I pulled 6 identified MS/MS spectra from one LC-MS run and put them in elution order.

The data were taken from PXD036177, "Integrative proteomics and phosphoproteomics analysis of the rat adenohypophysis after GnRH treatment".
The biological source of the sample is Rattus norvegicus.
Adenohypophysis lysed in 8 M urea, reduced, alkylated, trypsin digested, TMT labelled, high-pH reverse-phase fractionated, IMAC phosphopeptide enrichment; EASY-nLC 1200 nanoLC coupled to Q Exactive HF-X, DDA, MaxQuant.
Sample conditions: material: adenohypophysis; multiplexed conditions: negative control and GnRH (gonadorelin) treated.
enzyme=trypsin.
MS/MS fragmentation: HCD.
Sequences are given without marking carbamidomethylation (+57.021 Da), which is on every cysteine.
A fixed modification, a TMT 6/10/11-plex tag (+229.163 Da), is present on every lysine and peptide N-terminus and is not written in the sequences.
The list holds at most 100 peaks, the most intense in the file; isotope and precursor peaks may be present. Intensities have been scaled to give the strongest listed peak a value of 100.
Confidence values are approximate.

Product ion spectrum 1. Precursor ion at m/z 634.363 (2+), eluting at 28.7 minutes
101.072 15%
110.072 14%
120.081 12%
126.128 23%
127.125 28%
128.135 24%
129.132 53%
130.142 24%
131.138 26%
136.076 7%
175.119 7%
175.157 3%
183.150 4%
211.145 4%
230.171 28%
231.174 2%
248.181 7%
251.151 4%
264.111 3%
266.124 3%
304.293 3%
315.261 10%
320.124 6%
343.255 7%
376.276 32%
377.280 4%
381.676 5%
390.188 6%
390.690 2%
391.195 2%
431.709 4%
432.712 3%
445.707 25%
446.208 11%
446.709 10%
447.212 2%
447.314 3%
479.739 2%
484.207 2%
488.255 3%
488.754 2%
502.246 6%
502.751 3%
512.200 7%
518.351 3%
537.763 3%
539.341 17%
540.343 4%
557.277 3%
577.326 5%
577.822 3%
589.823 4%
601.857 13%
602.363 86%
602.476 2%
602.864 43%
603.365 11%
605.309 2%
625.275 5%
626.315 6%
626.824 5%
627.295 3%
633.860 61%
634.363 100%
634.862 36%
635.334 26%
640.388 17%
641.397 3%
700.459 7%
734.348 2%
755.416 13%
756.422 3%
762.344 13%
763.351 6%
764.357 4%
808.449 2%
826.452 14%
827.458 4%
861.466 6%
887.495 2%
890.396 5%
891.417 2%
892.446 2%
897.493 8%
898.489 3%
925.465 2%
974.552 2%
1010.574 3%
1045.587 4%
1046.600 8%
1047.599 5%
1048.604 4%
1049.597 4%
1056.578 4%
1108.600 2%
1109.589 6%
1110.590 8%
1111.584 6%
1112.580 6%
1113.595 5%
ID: IM[+15.9949]EMAAK
Confidence in the match: probable, 90%
Residues the ladder does not order: M2-M4
Fragment assignments: 126.128 tag reporter, 127.125 tag reporter, 128.135 tag reporter, 129.132 tag reporter, 130.142 tag reporter, 131.138 tag reporter, 230.171 intact tag, 231.174 intact tag isotope, 315.261 a1, 343.255 b1, 376.276 y1, 377.280 y1 isotope, 447.314 y2, 518.351 y3, 602.363 prec-CH4SO^2+, 602.864 prec-CH4SO^2+ isotope, 603.365 prec-CH4SO^2+ 2nd isotope, 634.363 prec^2+, 634.862 prec^2+ isotope, 861.466 y6-CH4SO, 892.446 b6, 925.465 y6

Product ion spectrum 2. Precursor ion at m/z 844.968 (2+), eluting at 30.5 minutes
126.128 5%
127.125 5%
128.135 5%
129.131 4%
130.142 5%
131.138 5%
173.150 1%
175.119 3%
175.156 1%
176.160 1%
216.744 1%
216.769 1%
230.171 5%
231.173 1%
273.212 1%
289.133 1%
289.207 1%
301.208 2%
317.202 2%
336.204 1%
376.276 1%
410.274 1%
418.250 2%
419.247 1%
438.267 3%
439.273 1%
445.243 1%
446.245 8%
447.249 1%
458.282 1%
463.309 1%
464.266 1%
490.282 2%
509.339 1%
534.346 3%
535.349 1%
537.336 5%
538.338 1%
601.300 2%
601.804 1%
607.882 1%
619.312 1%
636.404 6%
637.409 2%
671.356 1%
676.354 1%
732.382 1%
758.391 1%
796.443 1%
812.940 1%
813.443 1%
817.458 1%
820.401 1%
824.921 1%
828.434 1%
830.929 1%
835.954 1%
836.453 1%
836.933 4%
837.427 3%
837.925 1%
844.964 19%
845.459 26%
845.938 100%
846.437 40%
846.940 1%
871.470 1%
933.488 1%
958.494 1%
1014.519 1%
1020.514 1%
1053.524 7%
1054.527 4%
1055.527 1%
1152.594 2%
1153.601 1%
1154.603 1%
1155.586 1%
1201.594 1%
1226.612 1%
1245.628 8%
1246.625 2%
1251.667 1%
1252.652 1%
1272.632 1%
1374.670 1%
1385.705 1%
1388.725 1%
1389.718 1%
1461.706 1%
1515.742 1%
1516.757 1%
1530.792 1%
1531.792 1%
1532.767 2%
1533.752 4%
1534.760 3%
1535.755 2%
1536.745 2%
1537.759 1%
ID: AHVVPCFDASK
Confidence in the match: confident, 99%
Residues the ladder does not order: P5-C6, F7-D8
Fragment assignments: 126.128 tag reporter, 127.125 tag reporter, 128.135 tag reporter, 129.131 tag reporter, 130.142 tag reporter, 131.138 tag reporter, 230.171 intact tag, 231.173 intact tag isotope, 273.212 a1, 301.208 b1, 336.204 internal-HVV, 376.276 y1, 410.274 a2, 438.267 b2, 439.273 b2 isotope, 463.309 y2, 509.339 a3, 534.346 y3, 535.349 y3 isotope, 537.336 b3, 538.338 b3 isotope, 636.404 b4, 637.409 b4 isotope, 796.443 y5, 835.954 prec-H2O^2+, 836.453 prec-NH3^2+, 844.964 prec^2+, 845.459 prec^2+ isotope, 1053.524 y7, 1054.527 y7 isotope, 1055.527 y7 2nd isotope, 1152.594 y8, 1153.601 y8 isotope, 1154.603 y8 2nd isotope, 1155.586 b8, 1226.612 b9, 1251.667 y9, 1388.725 y10, 1389.718 y10 isotope
Probably mixed in: SEPQSLSNEALMR/2 at m/z 845.94, with 175.119 y1, 419.247 y3, 446.245 b2, 490.282 y4, 671.356 b4, 758.391 b5, 820.401 y7, 871.470 b6, 933.488 y8, 1020.514 y9, 1201.594 b9, 1245.628 y11, 1272.632 b10, 1374.670 y12, 1385.705 b11, 1516.757 b12

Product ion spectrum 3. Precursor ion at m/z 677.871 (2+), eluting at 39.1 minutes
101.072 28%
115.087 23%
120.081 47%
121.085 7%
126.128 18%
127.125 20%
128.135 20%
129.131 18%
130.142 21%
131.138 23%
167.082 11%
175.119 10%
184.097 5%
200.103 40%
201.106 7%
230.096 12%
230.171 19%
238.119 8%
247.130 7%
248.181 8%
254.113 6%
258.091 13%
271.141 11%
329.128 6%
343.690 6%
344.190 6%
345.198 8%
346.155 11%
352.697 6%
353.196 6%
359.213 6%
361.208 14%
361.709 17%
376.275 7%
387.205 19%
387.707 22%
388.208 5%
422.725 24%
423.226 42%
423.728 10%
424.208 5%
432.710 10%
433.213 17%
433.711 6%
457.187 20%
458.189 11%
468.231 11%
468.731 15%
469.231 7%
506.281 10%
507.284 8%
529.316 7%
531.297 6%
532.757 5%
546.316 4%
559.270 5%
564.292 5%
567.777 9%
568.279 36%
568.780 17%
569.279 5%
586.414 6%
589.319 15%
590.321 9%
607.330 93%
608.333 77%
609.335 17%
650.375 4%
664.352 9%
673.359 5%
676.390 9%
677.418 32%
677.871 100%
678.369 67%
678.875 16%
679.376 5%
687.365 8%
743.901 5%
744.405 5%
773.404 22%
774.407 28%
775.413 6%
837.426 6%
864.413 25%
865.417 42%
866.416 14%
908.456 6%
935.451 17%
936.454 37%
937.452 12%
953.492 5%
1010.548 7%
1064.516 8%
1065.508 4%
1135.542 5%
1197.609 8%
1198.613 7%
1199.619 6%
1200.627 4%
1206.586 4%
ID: DLAFYNNIR
Confidence in the match: probable, 90%
Residues the ladder does not order: L2-A3, F4-N6, N7-I8
Fragment assignments: 120.081 Imm-F, 121.085 Imm-F isotope, 126.128 tag reporter, 127.125 tag reporter, 128.135 tag reporter, 129.131 tag reporter, 130.142 tag reporter, 131.138 tag reporter, 175.119 y1, 230.171 intact tag, 345.198 b1, 529.316 b3, 677.871 prec^2+, 678.369 prec^2+ isotope, 678.875 prec^2+ 2nd isotope, 679.376 prec^2+ 3rd isotope, 953.492 b6, 1010.548 y8

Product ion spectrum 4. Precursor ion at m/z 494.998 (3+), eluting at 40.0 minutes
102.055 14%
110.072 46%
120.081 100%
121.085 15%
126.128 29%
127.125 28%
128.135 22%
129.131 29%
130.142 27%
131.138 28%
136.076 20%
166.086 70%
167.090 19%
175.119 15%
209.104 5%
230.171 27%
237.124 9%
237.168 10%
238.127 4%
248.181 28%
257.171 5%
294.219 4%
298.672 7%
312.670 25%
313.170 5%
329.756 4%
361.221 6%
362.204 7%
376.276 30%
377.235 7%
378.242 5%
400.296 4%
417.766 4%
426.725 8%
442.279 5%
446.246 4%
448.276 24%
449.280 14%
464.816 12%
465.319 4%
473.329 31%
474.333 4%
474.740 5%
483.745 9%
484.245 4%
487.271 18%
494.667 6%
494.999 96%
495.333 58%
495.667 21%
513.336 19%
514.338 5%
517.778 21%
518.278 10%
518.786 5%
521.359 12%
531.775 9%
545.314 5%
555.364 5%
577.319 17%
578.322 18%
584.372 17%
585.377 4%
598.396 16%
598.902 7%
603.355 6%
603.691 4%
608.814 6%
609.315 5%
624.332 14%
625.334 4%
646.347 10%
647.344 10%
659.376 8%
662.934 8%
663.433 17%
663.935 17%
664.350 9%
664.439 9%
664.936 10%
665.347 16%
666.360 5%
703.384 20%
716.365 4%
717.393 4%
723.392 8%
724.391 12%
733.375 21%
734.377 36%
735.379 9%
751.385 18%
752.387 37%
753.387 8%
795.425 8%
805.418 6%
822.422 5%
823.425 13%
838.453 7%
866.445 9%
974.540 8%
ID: KVIELPGIR
Confidence in the match: probable, 90%
Residues the ladder does not order: V2-I3, P6-G7
Fragment assignments: 102.055 Imm-E, 126.128 tag reporter, 127.125 tag reporter, 128.135 tag reporter, 129.131 tag reporter, 130.142 tag reporter, 131.138 tag reporter, 175.119 y1, 230.171 intact tag, 294.219 b1^2+, 400.296 b3^2+, 442.279 y4, 464.816 b4^2+, 465.319 b4^2+ isotope, 494.999 prec^3+, 495.333 prec^3+ isotope, 495.667 prec^3+ 2nd isotope, 521.359 b5^2+, 555.364 y5, 598.396 b7^2+, 598.902 b7^2+ isotope

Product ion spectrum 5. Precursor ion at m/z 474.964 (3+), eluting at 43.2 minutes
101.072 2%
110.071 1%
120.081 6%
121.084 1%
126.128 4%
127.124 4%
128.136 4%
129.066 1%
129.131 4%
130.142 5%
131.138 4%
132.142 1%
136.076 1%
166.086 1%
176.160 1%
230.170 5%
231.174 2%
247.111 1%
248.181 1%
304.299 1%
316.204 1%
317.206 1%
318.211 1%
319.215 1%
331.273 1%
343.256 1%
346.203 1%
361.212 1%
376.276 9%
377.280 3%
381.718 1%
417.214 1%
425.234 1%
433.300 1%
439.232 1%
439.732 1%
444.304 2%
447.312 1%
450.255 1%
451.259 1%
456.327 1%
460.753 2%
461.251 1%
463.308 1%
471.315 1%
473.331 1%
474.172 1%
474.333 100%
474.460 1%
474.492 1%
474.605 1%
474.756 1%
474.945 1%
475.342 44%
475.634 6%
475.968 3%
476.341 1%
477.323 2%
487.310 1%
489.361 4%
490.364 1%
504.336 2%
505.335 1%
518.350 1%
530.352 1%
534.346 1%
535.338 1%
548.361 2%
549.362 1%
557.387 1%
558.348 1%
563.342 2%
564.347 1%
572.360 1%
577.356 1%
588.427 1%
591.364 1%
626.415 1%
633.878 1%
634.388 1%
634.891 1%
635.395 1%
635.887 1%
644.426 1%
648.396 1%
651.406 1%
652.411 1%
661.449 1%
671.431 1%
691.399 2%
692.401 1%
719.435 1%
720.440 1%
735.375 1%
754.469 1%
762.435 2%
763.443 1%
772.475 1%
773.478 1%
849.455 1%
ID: GYLQALATK
Confidence in the match: confident, 98%
Residues the ladder does not order: G1-Y2
Fragment assignments: 101.072 Imm-Q, 126.128 tag reporter, 127.124 tag reporter, 128.136 tag reporter, 129.131 tag reporter, 130.142 tag reporter, 131.138 tag reporter, 132.142 tag reporter isotope, 136.076 Imm-Y, 230.170 intact tag, 231.174 intact tag isotope, 376.276 y1, 377.280 y1 isotope, 450.255 b2, 451.259 b2 isotope, 477.323 y2, 530.352 y3-H2O, 548.361 y3, 549.362 y3 isotope, 563.342 b3, 564.347 b3 isotope, 661.449 y4, 691.399 b4, 692.401 b4 isotope, 762.435 b5, 763.443 b5 isotope

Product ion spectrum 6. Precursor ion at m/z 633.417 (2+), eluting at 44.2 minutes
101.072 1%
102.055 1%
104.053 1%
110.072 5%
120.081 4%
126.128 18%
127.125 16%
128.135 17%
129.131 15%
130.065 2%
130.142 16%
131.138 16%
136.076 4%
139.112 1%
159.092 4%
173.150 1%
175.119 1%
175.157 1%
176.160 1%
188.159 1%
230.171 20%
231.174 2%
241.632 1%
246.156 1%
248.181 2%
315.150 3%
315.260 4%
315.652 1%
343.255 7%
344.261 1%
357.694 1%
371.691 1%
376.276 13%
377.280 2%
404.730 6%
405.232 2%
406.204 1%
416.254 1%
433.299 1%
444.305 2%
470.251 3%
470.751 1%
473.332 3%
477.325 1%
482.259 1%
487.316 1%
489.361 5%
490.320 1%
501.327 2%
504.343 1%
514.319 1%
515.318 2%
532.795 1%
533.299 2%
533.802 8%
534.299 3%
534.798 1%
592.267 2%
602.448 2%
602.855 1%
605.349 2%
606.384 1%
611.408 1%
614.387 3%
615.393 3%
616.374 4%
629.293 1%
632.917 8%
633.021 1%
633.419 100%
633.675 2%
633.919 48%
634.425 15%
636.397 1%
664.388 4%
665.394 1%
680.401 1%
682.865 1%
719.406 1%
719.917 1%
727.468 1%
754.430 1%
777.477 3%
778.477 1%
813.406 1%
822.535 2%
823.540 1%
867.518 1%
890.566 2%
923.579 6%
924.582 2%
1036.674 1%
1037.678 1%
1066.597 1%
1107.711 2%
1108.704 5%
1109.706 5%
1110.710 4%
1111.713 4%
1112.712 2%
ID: ITGYIIK
Confidence in the match: confident, 99%
Residues the ladder does not order: none
Fragment assignments: 126.128 tag reporter, 127.125 tag reporter, 128.135 tag reporter, 129.131 tag reporter, 130.142 tag reporter, 131.138 tag reporter, 136.076 Imm-Y, 230.171 intact tag, 231.174 intact tag isotope, 315.260 a1, 343.255 b1, 344.261 b1 isotope, 376.276 y1, 377.280 y1 isotope, 444.305 b2, 473.332 a3, 489.361 y2, 501.327 b3, 602.448 y3, 633.419 prec^2+, 633.919 prec^2+ isotope, 634.425 prec^2+ 2nd isotope, 636.397 a4, 664.388 b4, 665.394 b4 isotope, 777.477 b5, 778.477 b5 isotope, 822.535 y5, 823.540 y5 isotope, 890.566 b6, 923.579 y6, 924.582 y6 isotope